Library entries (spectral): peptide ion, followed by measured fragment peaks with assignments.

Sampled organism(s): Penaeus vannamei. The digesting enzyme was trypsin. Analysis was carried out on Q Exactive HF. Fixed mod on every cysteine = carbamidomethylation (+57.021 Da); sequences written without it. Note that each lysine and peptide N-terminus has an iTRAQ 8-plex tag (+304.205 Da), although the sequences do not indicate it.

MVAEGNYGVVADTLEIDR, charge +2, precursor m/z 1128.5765
104.053 4 Imm-M
110.072 21
112.087 4 Imm-R-NH3
133.043 4
136.076 20 Imm-Y
138.055 7
139.086 9
141.093 17
143.101 16
143.110 9
145.099 27
145.110 7
147.110 16
149.116 9
155.081 5
157.097 8 internal GV
158.081 5
159.091 7
159.102 6
160.088 5
161.110 8
163.111 15
167.081 5
175.119 57 y1
185.092 5
199.108 7
201.182 35
203.183 25
204.085 6
205.190 12
212.103 5
213.086 5
218.125 6
219.192 26
221.194 19
223.200 12
227.102 8
249.166 11
253.079 24
255.085 9
290.144 8 y2
298.139 5
304.225 5
305.208 27
323.216 10
333.169 5
335.185 18
369.139 18
385.172 5
403.230 15 y3
408.256 18 a1
418.294 8
420.236 7
434.253 5
435.248 7
436.251 100 b1
451.312 19
454.231 8
482.223 8
507.326 11 a2
532.275 5 y4
535.320 46 b2
582.353 6
606.358 23 b3
711.399 6
735.401 20 b4
746.405 50 y6
791.443 5
792.428 7 b5
795.396 5
861.443 7 y7
906.463 14 b6
932.464 12 y8
933.479 5
1031.537 12 y9
1040.562 4
1041.537 6 a7
1047.563 4
1069.529 9 b7
1119.596 6
1120.074 11 precursor-NH3(2+)
1126.544 7 b8
1160.644 4
1187.626 17 y11
1225.608 7 b9
1226.626 5
1324.673 5 b10
1350.697 8 y12
1464.752 4 y13
1465.738 4
1484.750 4
1510.757 5 b12
1521.754 19 y14
1650.782 7 y15
1651.823 6
1721.829 16 y16
1820.923 13 y17
1821.900 12
1822.878 6
1951.955 17
How sure: confident